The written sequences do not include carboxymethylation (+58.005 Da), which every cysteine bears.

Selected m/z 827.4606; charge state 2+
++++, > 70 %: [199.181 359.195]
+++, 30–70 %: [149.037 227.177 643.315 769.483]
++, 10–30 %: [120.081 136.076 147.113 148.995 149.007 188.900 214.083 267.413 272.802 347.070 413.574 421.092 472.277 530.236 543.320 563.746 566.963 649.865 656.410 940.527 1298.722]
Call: LLEPSDMVLLAIPDK (very high)
Mods: none; Formula: C75H128N16O23S; Calculated monoisotopic mass: 1652.9059 Da; Precursor error: +0.5 ppm; Share of listed intensity explained: 63%; Cleavages seen: 8 of 14; From protein: EH domain-binding protein 1 (EHBP1, Q8NDI1); Location: 519-533; Species: Homo sapiens; Observed mass: 1652.907 Da
Annotated peaks: 147.113 = y1 +K, 359.195 = y3 +PD, 472.277 = y4 +I, 543.320 = y5 +A, 656.410 = y6 +L, 769.483 = y7 +L, 1298.722 = y12, 649.865 = y12++, 227.177 = b2 +LL, 199.181 = a2, 643.315 = internal PSDMVL

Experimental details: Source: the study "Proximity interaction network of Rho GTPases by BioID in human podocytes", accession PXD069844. Source organism: Homo sapiens. Experimental condition: material: immortalized podocytes, streptavidin pulldown; treatment: BioID bait Rac1; genotype: wild type. Digestion: trypsin. Analysis was carried out on Orbitrap Fusion.